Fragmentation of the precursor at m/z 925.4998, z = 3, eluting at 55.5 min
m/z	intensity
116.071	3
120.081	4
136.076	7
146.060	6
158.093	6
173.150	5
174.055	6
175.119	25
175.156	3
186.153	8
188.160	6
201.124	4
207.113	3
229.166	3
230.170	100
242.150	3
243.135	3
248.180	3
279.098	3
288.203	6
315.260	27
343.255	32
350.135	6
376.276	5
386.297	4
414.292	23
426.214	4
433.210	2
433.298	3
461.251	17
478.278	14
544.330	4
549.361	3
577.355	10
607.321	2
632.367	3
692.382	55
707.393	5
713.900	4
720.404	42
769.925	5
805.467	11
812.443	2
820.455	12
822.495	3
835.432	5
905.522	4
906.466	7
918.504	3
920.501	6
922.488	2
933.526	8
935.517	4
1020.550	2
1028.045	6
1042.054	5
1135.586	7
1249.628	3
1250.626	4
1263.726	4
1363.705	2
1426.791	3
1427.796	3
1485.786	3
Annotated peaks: 175.119 is y1 +R; 288.203 is y2 +L; 478.278 is y3 +W[+3.9949]; 607.321 is y4 +E; 720.404 is y5 +L; 835.432 is y6 +D; 906.466 is y7 +A; 1263.726 is y8 +K[+229.1629]; 632.367 is y8^2; 1426.791 is y9 +Y; 713.900 is y9^2; 820.455 is y11^2 +NV; 1042.054 is y15^2; 343.255 is b1 +[+229.1629]-I; 414.292 is b2 +A; 577.355 is b3 +Y; 692.382 is b4 +D; 805.467 is b5 +L; 933.526 is b6 +Q; 1020.550 is b7 +S; 1135.586 is b8 +D; 1249.628 is b9 +N; 1028.045 is b14^2; 158.093 is y1-17; 461.251 is y3-17; 315.260 is a1; 386.297 is a2; 549.361 is a3; 242.150 is int LQ; 243.135 is int LE; 279.098 is int YD; 350.135 is int AYD; 433.210 is int LEW[+3.9949]; 544.330 is int K[+229.1629]AD; 707.393 is int YK[+229.1629]AD; 136.076 is imm(Y); 230.170 is intact tag; 1250.626 is b9 iso1; 1427.796 is y9 iso1
Top hit: [+229.1629]-IAYDLQSDNVYK[+229.1629]ADLEW[+3.9949]LR (good, 90%)
PTMs: a TMT 6/10/11-plex tag on the N-terminus, a TMT 6/10/11-plex tag on K12 and oxidation to kynurenine on W17 | Formula: C120[13C]8H198N28[15N]2O38 | Calculated mass: 2773.4692 Da | Mass error: +3.0 ppm | Protein: Nebulin (Neb, A0A571BF58) | Species: Mus musculus | Precursor neutral mass: 2773.478 Da

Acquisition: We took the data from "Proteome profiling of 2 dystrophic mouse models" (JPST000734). Sample organism: Mus musculus. Sample conditions: strain: C57BL/6 background; material: tibialis anterior muscle; health: mixed: healthy and Duchenne muscular dystrophy models; time: 16 weeks of age; multiplexed genotypes: wild type, mdx, mdx52 (3 mice each); fraction: IEF fraction 30. Proteolysis: trypsin. MS/MS on Q Exactive, fragmentation by HCD.